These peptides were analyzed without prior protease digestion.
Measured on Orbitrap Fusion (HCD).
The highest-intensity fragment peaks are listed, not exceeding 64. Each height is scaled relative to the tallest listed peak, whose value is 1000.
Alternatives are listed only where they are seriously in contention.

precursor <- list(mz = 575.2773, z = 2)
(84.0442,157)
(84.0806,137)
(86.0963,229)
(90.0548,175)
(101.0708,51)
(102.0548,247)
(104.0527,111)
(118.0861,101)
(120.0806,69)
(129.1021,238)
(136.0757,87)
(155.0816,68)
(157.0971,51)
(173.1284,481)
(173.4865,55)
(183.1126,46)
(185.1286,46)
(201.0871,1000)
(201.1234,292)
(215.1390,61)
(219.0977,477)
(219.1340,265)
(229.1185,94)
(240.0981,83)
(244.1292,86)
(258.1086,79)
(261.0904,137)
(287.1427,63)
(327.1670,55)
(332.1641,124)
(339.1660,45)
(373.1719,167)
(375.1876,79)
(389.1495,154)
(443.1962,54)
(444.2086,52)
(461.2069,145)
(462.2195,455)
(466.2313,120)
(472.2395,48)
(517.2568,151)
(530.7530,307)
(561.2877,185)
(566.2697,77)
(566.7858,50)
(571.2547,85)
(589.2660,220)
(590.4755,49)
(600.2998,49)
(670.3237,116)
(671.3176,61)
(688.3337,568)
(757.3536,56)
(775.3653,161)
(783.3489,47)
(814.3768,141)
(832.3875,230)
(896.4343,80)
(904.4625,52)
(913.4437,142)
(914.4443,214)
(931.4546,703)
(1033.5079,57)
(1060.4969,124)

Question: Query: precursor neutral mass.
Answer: 1148.540 Da, from (m/z − 1.00728) × 2.

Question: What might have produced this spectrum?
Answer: SLMEQVSGVEA
Estimated confidence: firm, 99%

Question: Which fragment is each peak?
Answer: 90.0548 y1, 219.0977 y2, 375.1876 y4, 462.2195 y5, 561.2877 y6, 201.1234 b2, 332.1641 b3, 461.2069 b4, 589.2660 b5, 688.3337 b6, 775.3653 b7, 832.3875 b8, 931.4546 b9, 1060.4969 b10, 201.0871 y2-H2O, 444.2086 y5-H2O, 183.1126 b2-H2O, 443.1962 b4-H2O, 571.2547 b5-H2O, 670.3237 b6-H2O, 757.3536 b7-H2O, 814.3768 b8-H2O, 913.4437 b9-H2O, 173.1284 a2, 566.2697 prec-H2O++, 129.1021 int GV-CO, 157.0971 int GV, 229.1185 int VE, 240.0981 int EQ-H2O, 244.1292 int VSG, 258.1086 int EQ, 261.0904 int ME, 373.1719 int SGVE, 389.1495 int MEQ, 84.0442 imm(E-H2O), 86.0963 imm(L/I), 101.0708 imm(Q), 102.0548 imm(E), 104.0527 imm(M)

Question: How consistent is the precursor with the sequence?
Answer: Expected m/z 575.2764; deviation +1.5 ppm.

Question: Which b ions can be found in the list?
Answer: b2, b3, b4, b5, b6, b7, b8, b9 and b10.